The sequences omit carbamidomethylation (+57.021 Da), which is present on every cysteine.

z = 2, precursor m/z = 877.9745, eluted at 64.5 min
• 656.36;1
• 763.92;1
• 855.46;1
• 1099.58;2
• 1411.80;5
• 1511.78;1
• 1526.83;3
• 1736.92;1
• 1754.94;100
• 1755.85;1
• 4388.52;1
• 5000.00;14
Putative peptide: IDDLRLEPFPVSEPK [highly likely]
Chemical formula: C80H127N19O25
Calculated mass: 1753.9251 Da
Error: +5.4 ppm
Intensity explained: 87%
Backbone bonds with an ion: 5 of 14
Observed mass: 1753.934 Da
Fragment assignments:
- 656.36: y6
- 1411.80: y12
- 1526.83: y13
- 763.92: y13^2+
- 855.46: b7
- 1099.58: b9
- 1511.78: b13
- 1754.94: precursor

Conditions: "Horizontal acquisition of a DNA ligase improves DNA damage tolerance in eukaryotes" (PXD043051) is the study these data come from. Species: Adineta vaga. Recorded for this sample: material: whole animal soluble protein extract. Enzyme used for proteolysis: trypsin. Data acquired on timsTOF Pro.